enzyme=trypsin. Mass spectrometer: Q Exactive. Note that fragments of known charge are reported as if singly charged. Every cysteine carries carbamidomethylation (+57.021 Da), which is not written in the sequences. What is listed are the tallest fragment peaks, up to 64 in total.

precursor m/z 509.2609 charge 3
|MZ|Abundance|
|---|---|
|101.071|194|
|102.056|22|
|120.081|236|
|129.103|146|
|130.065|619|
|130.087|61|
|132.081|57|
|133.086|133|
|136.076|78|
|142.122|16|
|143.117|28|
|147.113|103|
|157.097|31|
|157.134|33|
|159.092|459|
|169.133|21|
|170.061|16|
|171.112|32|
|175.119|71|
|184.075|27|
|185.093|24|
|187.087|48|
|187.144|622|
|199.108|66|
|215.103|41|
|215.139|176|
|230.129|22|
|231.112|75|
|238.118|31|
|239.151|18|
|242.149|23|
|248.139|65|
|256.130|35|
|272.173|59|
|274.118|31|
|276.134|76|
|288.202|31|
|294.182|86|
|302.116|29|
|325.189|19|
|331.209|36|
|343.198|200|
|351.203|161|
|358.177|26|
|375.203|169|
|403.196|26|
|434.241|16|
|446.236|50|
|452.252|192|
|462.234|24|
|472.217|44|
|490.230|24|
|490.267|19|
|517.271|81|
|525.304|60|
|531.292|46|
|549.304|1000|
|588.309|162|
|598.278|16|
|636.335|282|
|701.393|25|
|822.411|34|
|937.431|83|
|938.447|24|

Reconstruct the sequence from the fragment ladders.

Precursor at m/z 509.2609 and 3+, hence neutral mass 1524.761 Da.

y ions, from the C-terminus, starting at water plus a proton (19.018):
y1 147.113: +128.095 = K
y2 294.182: +147.069 = F
y3 351.203: +57.021 = G
y4 452.252: +101.049 = T
y5 549.304: +97.052 = P
y6 636.335: +87.031 = S
y7 822.411: +186.076 = W
From the last y ion up to MH+: 703.36 = an unassigned stretch

From a start of one proton (1.007), the b ions read from the N-terminal end:
b2 215.139: +214.132 = a gap (could be L/I + T, in either order)
b3 343.198: +128.059 = Q
b4 490.267: +147.069 = F

Given the precursor mass, the b ion at 490.267 and the y ion at 822.411 break bonds that are 214.10 apart: a gap (could be D + V, in either order)

The steps fix {214.132}QF{214.10}WSPTGFK, where a mass stands for residues that they leave open.

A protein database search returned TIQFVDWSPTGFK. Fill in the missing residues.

TI weighs 214.132, for the gap of 214.132.
VD weighs 214.095, for the gap of 214.10.
Calculated mass 1524.761 Da; observed 1524.761 Da.

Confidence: almost certain, 99%
Annotation: 549.304 y5; 187.144 a2; 159.092 imm W; 636.335 y6; 120.081 imm F; 343.198 b3; 101.071 imm Q; 452.252 y4; 215.139 b2; 375.203 internal QFV; 351.203 y3; 129.103 y1-H2O; 147.113 y1; 294.182 y2; 276.134 internal QF; 199.108 internal PT; 248.139 internal QF-CO; 130.087 y1-NH3; 531.292 y5-H2O; 472.217 internal WSPT; 215.103 internal VD; 256.130 internal PTG; 822.411 y7; 171.112 internal PT-CO; 274.118 internal WS; 157.097 internal SP-CO; 238.118 internal PTG-H2O; 302.116 internal DW; 403.196 y7-NH3^2; 490.230 internal QFVD; 185.093 internal SP; 242.149 internal IQ; 325.189 b3-H2O; 490.267 b4; 434.241 y4-H2O